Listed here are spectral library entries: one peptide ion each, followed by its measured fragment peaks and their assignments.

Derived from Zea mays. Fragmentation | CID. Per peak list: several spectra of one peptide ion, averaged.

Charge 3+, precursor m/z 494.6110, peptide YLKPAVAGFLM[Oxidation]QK
m/z 666.33 intensité 1.000
m/z 836.44 intensité 0.689
m/z 739.37 intensité 0.542 "y(6)"
m/z 535.28 intensité 0.506 "y(4)"
m/z 810.40 intensité 0.430 "y(7)"
m/z 519.27 intensité 0.348
m/z 573.33 intensité 0.339 "b(5)"
m/z 675.37 intensité 0.323 "y(6)-CH4SO"
m/z 672.40 intensité 0.287 "b(6)"
m/z 775.44 intensité 0.241
m/z 682.35 intensité 0.229 "y(5)"
m/z 422.20 intensité 0.211 "y(3)"
m/z 746.41 intensité 0.182 "y(7)-CH4SO"
m/z 618.35 intensité 0.174 "y(5)-CH4SO"
m/z 467.25 intensité 0.169
m/z 779.42 intensité 0.162
m/z 297.19 intensité 0.156 "int(KPA)"
m/z 774.43 intensité 0.153
m/z 471.28 intensité 0.132 "y(4)-CH4SO"
m/z 486.75 intensité 0.129
m/z 520.23 intensité 0.127
m/z 800.45 intensité 0.127 "b(8)"
m/z 396.25 intensité 0.122 "int(KPAV)"
m/z 325.18 intensité 0.113
m/z 537.33 intensité 0.112
m/z 368.26 intensité 0.109
m/z 645.37 intensité 0.107
m/z 502.23 intensité 0.104
m/z 350.13 intensité 0.100
m/z 605.31 intensité 0.100
m/z 481.34 intensité 0.097
m/z 476.28 intensité 0.096
m/z 339.20 intensité 0.093 "int(PAVA)"
m/z 617.29 intensité 0.079
m/z 438.26 intensité 0.076
m/z 502.29 intensité 0.075 "b(4)"
m/z 518.26 intensité 0.074 "y(4)-NH3"
m/z 658.34 intensité 0.072
m/z 644.36 intensité 0.071
m/z 276.10 intensité 0.066
m/z 435.22 intensité 0.065
m/z 459.29 intensité 0.064
m/z 332.12 intensité 0.061
m/z 633.31 intensité 0.059
m/z 644.41 intensité 0.048 "a(6)"
m/z 674.30 intensité 0.039
Match confidence: 99%

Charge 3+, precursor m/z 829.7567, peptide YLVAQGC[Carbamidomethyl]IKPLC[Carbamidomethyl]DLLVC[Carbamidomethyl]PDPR
m/z 1056.51 intensité 1.000 "y(18)²⁺"
m/z 743.34 intensité 0.893 "y(6)"
m/z 644.27 intensité 0.808 "y(5)"
m/z 1055.52 intensité 0.797
m/z 956.96 intensité 0.643 "y(16)²⁺"
m/z 272.17 intensité 0.589 "y(2)"
m/z 277.15 intensité 0.503 "b(2)"
m/z 376.22 intensité 0.456 "b(3)"
m/z 1106.04 intensité 0.456 "y(19)²⁺"
m/z 856.42 intensité 0.423 "y(7)"
m/z 1020.99 intensité 0.415 "y(17)²⁺"
m/z 575.31 intensité 0.370 "b(5)"
m/z 484.24 intensité 0.364 "y(4)"
m/z 816.41 intensité 0.318 "b(14)²⁺"
m/z 872.95 intensité 0.310 "b(15)²⁺"
m/z 447.25 intensité 0.296 "b(4)"
m/z 249.15 intensité 0.287 "a(2)"
m/z 1055.02 intensité 0.258
m/z 375.20 intensité 0.247
m/z 704.02 intensité 0.238
m/z 922.48 intensité 0.233 "b(16)²⁺"
m/z 905.44 intensité 0.218 "b(8)"
m/z 791.90 intensité 0.191 "y(13)²⁺"
m/z 759.87 intensité 0.184 "b(13)²⁺"
m/z 727.85 intensité 0.176 "y(12)²⁺"
m/z 928.45 intensité 0.123 "y(15)²⁺"
m/z 737.70 intensité 0.119 "y(19)³⁺"
m/z 632.33 intensité 0.119 "b(6)"
m/z 373.11 intensité 0.118 "int(C[Carbamidomethyl]PD)"
m/z 1002.50 intensité 0.117 "b(17)²⁺"
m/z 824.41 intensité 0.112
m/z 1033.54 intensité 0.112 "b(9)"
m/z 1084.54 intensité 0.108 "y(9)"
m/z 969.51 intensité 0.106 "y(8)"
m/z 678.33 intensité 0.105
m/z 735.38 intensité 0.097
m/z 547.32 intensité 0.091 "a(5)"
m/z 1012.49 intensité 0.088 "y(17)-NH3²⁺"
m/z 658.32 intensité 0.084
m/z 476.24 intensité 0.082
Match confidence: 99%

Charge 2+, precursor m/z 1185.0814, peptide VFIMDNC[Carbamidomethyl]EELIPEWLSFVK
m/z 1005.53 intensité 1.000 "y(8)"
m/z 1364.60 intensité 0.175 "b(11)"
m/z 1251.52 intensité 0.134 "b(10)"
m/z 1118.61 intensité 0.133 "y(9)"
m/z 480.27 intensité 0.121 "y(4)"
m/z 779.43 intensité 0.096 "y(6)"
m/z 593.35 intensité 0.084 "y(5)"
m/z 792.48 intensité 0.084
m/z 1138.44 intensité 0.081 "b(9)"
m/z 720.33 intensité 0.076 "b(6)"
m/z 879.52 intensité 0.070
m/z 360.22 intensité 0.068 "b(3)"
m/z 1176.56 intensité 0.066 "precursor-NH3²⁺"
m/z 679.40 intensité 0.063
m/z 1005.96 intensité 0.060
m/z 606.29 intensité 0.055 "b(5)"
m/z 880.36 intensité 0.054 "b(7)"
m/z 1009.40 intensité 0.054 "b(8)"
m/z 1062.00 intensité 0.043 "y(17)²⁺"
m/z 1232.70 intensité 0.040
m/z 863.33 intensité 0.039 "b(7)-NH3"
Match confidence: 99%